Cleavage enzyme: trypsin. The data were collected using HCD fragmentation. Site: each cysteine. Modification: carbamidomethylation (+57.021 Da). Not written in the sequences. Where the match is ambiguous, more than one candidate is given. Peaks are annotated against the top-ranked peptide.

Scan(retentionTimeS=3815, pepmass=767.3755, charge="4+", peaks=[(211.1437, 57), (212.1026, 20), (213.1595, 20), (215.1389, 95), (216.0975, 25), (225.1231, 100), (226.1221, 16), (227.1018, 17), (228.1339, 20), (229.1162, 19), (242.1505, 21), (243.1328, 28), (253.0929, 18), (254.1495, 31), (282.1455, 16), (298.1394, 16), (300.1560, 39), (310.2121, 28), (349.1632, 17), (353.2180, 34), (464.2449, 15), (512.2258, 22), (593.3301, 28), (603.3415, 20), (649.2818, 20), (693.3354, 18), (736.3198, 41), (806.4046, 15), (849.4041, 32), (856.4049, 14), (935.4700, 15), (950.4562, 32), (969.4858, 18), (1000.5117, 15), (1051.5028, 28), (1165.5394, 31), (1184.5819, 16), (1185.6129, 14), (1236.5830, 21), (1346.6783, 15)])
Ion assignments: {"349.1632": "y2+", "512.2258": "y3+", "649.2818": "y4+", "736.3198": "y5+", "849.4041": "y6+", "950.4562": "y7+", "1051.5028": "y8+", "1165.5394": "y9+", "1236.5830": "y10+", "243.1328": "b2+", "300.1560": "b3+", "225.1231": "b2-H2O+", "282.1455": "b3-H2O+", "215.1389": "a2+", "211.1437": "int(PI)", "213.1595": "int(IV)", "216.0975": "int(NT)", "253.0929": "int(HD)", "254.1495": "int(GVP)", "310.2121": "int(VPI)", "693.3354": "int(PIVMHD)"}
Sequence: ELGVPIVMHDYLTGGFTANTTLSHYCR(me)
How sure: about even